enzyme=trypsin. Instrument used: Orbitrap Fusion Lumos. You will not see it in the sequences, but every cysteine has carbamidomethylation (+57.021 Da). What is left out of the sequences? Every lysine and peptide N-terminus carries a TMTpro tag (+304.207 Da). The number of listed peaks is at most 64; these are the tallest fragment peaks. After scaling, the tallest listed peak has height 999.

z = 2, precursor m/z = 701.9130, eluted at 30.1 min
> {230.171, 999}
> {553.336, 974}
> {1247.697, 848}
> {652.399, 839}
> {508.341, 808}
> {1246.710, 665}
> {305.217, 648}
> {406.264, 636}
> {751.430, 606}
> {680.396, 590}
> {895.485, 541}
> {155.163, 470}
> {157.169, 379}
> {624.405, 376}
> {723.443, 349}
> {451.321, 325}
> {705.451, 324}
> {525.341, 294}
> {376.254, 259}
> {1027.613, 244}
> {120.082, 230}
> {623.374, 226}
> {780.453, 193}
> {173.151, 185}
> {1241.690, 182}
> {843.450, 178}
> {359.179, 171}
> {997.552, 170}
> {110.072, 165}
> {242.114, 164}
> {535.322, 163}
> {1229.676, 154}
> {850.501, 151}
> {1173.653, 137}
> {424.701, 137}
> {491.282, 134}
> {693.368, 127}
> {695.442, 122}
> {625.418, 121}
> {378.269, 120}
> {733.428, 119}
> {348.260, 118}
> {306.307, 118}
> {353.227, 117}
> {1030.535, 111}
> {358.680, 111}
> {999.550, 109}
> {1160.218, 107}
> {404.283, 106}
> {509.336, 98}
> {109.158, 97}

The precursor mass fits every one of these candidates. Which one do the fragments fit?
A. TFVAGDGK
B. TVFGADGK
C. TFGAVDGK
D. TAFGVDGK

A
The matched b and y ions number 13 for A, 9 for B, 9 for C and 7 for D.

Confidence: firm, 99%
Fragment ions: 553.336 -> b2, 652.399 -> b3, 508.341 -> y2, 305.217 -> tag ion, 406.264 -> b1, 751.430 -> y5, 680.396 -> y4, 895.485 -> b6, 624.405 -> a3, 723.443 -> b4, 451.321 -> y1, 525.341 -> a2, 120.082 -> immonium F, 623.374 -> y3, 780.453 -> b5, 997.552 -> y7, 535.322 -> b2-H2O, 850.501 -> y6, 695.442 -> a4, 378.269 -> a1, 733.428 -> y5-H2O